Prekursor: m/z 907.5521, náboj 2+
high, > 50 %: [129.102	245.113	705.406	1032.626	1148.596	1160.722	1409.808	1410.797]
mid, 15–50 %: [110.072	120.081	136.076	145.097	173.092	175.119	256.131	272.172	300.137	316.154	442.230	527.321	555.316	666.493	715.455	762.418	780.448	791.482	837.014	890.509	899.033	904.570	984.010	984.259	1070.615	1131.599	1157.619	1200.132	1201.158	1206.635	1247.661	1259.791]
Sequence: AALEGLVKQLFVELKR (99%)
Mods: none | Calculated monoisotopic mass: 1813.0826 Da | Precursor error: +3.9 ppm | Share of listed intensity explained: 28% | Species: Akkermansia muciniphila | Residues whose order the peaks leave open: A1-E4, F11-K15
Ion assignments: 120.081 (Imm-F), 175.119 (y1), 442.230 (b5), 527.321 (a6), 555.316 (b6), 715.455 (y12^2), 791.482 (y6), 899.033 (prec-NH3^2), 904.570 (y7), 1032.626 (y8), 1160.722 (y9), 1259.791 (y10)

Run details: Organism: Akkermansia muciniphila ATCC BAA-835. The sample: strain: MucT (ATCC BAA-835); material: cells; medium: basal medium; treatment: vehicle control; time: 12 h. Proteins were subjected to digestion with trypsin. Measured on Orbitrap Exploris 480 (HCD).